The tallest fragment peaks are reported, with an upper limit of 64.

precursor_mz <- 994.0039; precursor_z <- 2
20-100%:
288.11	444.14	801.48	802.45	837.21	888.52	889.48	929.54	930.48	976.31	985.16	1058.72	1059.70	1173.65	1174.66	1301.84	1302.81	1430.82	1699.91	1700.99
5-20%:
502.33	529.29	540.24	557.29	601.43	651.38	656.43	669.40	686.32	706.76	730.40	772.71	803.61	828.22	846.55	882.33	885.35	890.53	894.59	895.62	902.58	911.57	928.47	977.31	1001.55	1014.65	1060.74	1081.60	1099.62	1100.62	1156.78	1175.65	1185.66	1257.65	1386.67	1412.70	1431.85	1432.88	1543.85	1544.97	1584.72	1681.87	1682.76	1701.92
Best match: [+57.0215]-AADELEKDGISAEVVDLR
Posterior probability: 70%
Annotated peaks: y2 = 288.11; b4 = 444.14; y4 = 502.33; a5 = 529.29; b5-NH3 = 540.24; b5 = 557.29; y5 = 601.43; y12 2+ = 651.38; b6 = 686.32; y6 = 730.40; y14 2+ = 772.71; y7 = 801.48; y15-H2O 2+ = 828.22; y15 2+ = 837.21; y8 = 888.52; y8 isotope = 889.48; y16 2+ = 894.59; b8-H2O = 911.57; b8 = 929.54; b8 isotope = 930.48; parent-H2O 2+ = 985.16; y9 = 1001.55; y10 = 1058.72; y10 isotope = 1059.70; b10-H2O = 1081.60; b10 = 1099.62; b10 isotope = 1100.62; y11-NH3 = 1156.78; y11 = 1173.65; y11 isotope = 1174.66; b12 = 1257.65; y12 = 1301.84; y12 isotope = 1302.81; b13 = 1386.67; y13-H2O = 1412.70; y13 = 1430.82; y13 isotope = 1431.85; y14 = 1543.85; y14 isotope = 1544.97; b15 = 1584.72; b16-H2O = 1681.87; b16 = 1699.91; b16 isotope = 1700.99

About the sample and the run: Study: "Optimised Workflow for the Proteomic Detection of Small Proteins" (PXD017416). Sample: Bacillus subtilis subsp. subtilis str. 168. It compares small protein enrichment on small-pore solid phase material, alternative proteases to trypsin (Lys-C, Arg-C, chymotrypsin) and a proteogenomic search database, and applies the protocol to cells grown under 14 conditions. Sample conditions: strain: 168 trp+; material: cells; extract: trypsin digest; method: LTQ Orbitrap Elite, CID. Proteolysis was carried out with trypsin. Fragmentation technique: CID. Expect fragment mass errors of up to 0.5 m/z.